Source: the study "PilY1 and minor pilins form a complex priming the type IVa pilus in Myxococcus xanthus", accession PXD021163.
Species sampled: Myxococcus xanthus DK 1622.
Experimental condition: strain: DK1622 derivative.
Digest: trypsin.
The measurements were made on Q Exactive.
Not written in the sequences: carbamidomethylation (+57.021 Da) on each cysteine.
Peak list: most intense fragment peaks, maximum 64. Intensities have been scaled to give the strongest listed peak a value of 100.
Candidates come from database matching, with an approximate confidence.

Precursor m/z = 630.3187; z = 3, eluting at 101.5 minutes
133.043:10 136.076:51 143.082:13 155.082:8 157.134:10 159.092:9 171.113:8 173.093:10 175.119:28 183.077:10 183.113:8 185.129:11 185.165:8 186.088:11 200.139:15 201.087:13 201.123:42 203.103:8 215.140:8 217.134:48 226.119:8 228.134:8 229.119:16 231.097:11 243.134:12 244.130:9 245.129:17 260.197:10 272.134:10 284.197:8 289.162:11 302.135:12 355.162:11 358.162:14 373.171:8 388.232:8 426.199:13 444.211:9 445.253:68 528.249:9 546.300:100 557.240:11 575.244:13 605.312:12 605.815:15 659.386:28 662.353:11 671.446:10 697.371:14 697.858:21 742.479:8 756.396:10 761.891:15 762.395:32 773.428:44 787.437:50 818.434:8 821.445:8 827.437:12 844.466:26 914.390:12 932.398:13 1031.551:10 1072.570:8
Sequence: AATEAMLEDLANLTGVNR, secure
Modifications: none
Formula: C78H133N23O29S
Calculated mass: 1887.9360 Da
Precursor error: -0.9 ppm
Bonds covered: 15 of 17
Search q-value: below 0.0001
Species: Myxococcus xanthus
Measured neutral mass: 1887.934 Da
Fragment annotation: y5 546.300, y4 445.253, y7 773.428, internal DL-CO 201.123, y6 659.386, y1 175.119, y8 844.466, internal DL 229.119, internal NL-CO 200.139, internal LED 358.162, b2 143.082, b6 575.244, internal EA 201.087, b9 932.398, b5-H2O 426.199, internal LE 243.134, internal ATE 302.135, b9-H2O 914.390, y8-NH3 827.437, internal TE 231.097, b6-H2O 557.240, internal AN 186.088, b4-H2O 355.162, y2 289.162, internal LA 185.129, internal LA-CO 157.134, y7-NH3 756.396, internal EA-H2O 183.077, y2-NH3 272.134, internal AT 173.093, b3 244.130, b5 444.211, internal AT-H2O 155.082, y10 1072.570, b3-H2O 226.119, internal LT 215.140, internal NL 228.134, internal TE-CO 203.103, y3 388.232, b4 373.171